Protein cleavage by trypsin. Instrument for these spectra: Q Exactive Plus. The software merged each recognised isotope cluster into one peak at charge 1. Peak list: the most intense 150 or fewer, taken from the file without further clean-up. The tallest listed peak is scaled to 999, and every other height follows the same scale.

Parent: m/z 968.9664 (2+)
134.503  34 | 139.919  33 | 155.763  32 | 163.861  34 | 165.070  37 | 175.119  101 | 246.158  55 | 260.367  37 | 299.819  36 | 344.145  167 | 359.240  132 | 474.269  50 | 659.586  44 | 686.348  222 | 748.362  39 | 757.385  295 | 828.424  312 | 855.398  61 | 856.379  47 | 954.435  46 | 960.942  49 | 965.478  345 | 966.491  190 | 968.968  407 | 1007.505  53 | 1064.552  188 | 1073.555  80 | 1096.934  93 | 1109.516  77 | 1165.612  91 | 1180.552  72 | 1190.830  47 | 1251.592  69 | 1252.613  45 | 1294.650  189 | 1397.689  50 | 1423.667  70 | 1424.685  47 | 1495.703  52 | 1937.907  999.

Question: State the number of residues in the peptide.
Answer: Number of residues: 18.

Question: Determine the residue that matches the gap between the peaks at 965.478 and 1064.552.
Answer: The interval measures 99.074 and matches valine (V), residue mass 99.068.

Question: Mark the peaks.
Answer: 175.119 is y1+ +R, 246.158 is y2+ +A, 359.240 is y3+ +L, 474.269 is y4+ +D, 686.348 is y6+ +PD, 757.385 is y7+ +A, 828.424 is y8+ +A, 965.478 is y9+ +H, 1064.552 is y10+ +V, 1165.612 is y11+ +T, 1294.650 is y12+ +E, 1423.667 is y13+ +E, 344.145 is b3+ +LDD, 1109.516 is b10+, 1180.552 is b11+ +A, 1251.592 is b12+ +A, 954.435 is b9-H2O+, 968.968 is precursor++

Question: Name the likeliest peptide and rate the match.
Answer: LDDVAEETVHAAPDDLAR, 0.99

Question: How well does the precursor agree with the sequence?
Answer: Using the theoretical m/z of 968.9660, one obtains an error of +0.4 ppm.

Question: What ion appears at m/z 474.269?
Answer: That peak, m/z 474.269, is y4+: the last 4 residues (DLAR), charge 1+.

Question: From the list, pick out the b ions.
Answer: b3, b10, b11 and b12.

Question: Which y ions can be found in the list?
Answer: y1, y2, y3, y4, y6, y7, y8, y9, y10, y11, y12 and y13.